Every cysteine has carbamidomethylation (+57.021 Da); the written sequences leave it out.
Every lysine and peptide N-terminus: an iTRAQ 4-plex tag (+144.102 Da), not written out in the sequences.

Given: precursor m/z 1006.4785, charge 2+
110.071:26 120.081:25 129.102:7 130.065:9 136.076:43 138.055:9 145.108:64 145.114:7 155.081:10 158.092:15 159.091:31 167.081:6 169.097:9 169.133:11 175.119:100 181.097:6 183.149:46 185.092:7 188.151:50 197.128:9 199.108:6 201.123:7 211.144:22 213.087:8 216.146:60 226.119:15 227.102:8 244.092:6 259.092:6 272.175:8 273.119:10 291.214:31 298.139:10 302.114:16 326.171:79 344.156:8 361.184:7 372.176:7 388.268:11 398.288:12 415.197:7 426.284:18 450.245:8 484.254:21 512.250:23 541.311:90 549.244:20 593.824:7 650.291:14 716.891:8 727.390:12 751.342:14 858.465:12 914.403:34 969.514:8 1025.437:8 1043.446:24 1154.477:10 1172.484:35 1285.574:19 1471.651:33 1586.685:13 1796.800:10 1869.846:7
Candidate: APIDWIEEYTTGMADR [firm]
Modifications: only the fixed ones; Chemical formula: C86[13C]3H134N21[15N]O29S; Precursor error: -2.7 ppm; Bond coverage: 12 of 15; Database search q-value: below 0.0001; From protein: Alpha-1,3/1,6-mannosyltransferase ALG2 (Alg2, Q9DBE8); Residues: 157-172; Taxon: Mus musculus; Measured neutral mass: 2010.942 Da
Annotated peaks: {"175.119": "y(1)", "541.311": "b(4)", "326.171": "int PID", "145.108": "cleaved tag", "216.146": "b(1)", "188.151": "a(1)", "183.149": "int PI-28", "136.076": "imm(Y)", "1172.484": "y(10)", "914.403": "y(8)", "1471.651": "y(12)", "159.091": "imm(W)", "1043.446": "y(9)", "512.250": "int PIDW", "211.144": "int PI", "549.244": "y(5)", "1285.574": "y(11)", "426.284": "b(3)", "302.114": "int DW", "158.092": "y(1)-17", "650.291": "y(6)", "751.342": "y(7)", "1586.685": "y(13)", "398.288": "a(3)", "727.390": "b(5)", "273.119": "y(2)-17", "1796.800": "y(15)", "1154.477": "y(10)-18", "969.514": "b(7)", "1025.437": "y(9)-18", "344.156": "y(3)-17", "372.176": "int IEE", "361.184": "y(3)", "415.197": "int IDW", "259.092": "int EE"}

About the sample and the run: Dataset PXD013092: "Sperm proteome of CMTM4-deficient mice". Sample: Mus musculus. Experimental condition: material: sperm; itraq mix: Cmtm4 knockout and wild type. Proteins were proteolysed with trypsin. Instrument = Q Exactive.